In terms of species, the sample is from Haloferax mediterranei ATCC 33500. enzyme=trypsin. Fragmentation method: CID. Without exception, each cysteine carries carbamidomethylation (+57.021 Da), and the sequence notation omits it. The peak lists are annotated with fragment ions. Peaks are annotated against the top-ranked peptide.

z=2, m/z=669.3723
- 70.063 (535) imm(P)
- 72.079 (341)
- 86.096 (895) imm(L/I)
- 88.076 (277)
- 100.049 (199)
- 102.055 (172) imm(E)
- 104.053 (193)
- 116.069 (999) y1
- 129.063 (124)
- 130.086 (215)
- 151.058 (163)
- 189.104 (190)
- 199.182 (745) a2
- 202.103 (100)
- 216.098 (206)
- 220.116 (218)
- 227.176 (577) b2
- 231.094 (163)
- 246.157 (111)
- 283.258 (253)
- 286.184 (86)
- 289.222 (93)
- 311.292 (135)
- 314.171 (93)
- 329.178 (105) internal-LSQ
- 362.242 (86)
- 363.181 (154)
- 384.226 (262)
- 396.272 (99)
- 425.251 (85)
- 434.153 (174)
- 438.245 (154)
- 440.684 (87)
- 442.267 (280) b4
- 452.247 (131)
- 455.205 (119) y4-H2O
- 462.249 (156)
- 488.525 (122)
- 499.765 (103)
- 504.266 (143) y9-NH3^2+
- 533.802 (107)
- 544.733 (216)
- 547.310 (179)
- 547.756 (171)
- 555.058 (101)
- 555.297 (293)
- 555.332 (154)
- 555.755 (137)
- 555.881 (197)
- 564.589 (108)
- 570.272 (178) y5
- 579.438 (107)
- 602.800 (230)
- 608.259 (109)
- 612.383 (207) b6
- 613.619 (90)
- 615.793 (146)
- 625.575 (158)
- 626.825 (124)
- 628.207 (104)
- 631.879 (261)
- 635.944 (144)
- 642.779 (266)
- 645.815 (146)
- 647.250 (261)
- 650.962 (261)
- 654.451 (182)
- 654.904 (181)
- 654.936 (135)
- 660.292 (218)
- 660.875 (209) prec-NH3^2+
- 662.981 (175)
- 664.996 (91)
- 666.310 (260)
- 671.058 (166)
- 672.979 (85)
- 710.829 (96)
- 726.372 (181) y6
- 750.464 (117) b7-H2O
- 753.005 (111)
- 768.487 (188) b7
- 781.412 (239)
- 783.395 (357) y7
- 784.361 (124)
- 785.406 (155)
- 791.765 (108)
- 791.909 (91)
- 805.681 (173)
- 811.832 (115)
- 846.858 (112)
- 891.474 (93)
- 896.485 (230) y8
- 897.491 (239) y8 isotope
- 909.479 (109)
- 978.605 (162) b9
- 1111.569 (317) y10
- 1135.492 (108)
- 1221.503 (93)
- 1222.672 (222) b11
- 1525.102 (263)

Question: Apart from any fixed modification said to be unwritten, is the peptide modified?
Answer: No modification to report.

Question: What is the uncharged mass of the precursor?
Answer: The calculation (m/z − 1.00728) × 2 returns 1336.730 Da.

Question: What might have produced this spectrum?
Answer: LLSQIGRPIDEP
Probability correct: 98%
Runners-up: none found

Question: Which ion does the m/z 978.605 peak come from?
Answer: m/z 978.605, ion b9, the first 9 residues (LLSQIGRPI), charge 1+.